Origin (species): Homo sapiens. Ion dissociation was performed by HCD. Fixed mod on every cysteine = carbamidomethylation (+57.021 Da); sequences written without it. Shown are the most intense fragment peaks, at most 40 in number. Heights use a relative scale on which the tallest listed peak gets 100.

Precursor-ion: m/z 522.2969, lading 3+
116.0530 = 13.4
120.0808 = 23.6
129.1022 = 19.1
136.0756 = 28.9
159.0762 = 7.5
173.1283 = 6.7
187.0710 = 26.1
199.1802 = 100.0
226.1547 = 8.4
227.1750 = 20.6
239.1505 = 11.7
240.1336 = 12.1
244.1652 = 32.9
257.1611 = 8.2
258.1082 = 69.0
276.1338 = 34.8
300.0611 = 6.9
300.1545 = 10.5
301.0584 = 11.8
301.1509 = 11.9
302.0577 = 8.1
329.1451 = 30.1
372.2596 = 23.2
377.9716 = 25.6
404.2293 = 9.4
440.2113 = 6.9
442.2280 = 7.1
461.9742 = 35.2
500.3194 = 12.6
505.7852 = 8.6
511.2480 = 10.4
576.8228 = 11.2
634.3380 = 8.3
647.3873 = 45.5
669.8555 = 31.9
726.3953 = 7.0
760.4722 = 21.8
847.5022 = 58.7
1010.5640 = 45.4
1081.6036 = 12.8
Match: IIADAAYSIFQKPK
Assignment confidence: firm
Also possible: -
PTMs: none
Formula: C74H117N17O20
Precursor mass error: +1.8 ppm
Share of listed intensity explained: 81%
Bonds covered: 12 of 13
From protein: Hydroxysteroid dehydrogenase-like protein 2 (HSDL2, Q6YN16)
Taxon: Homo sapiens
Neutral mass: 1563.869 Da
Order not fixed by the main ion series: P13-K14
Ion assignments:
ion	m/z
immonium F	120.0808
y1-18	129.1022
immonium Y	136.0756
internal-AD-28	159.0762
internal-AD	187.0710
a2	199.1802
y2-18	226.1547
b2	227.1750
y2	244.1652
internal-QK	257.1611
internal-ADA	258.1082
internal-FQ	276.1338
internal-IAD	300.1545
internal-ADAA	329.1451
y3	372.2596
internal-FQK	404.2293
y4	500.3194
y8^2+	505.7852
y10^2+	576.8228
y11^2+	634.3380
y5	647.3873
y12^2+	669.8555
y13^2+	726.3953
y6	760.4722
y7	847.5022
y8	1010.5640
y9	1081.6036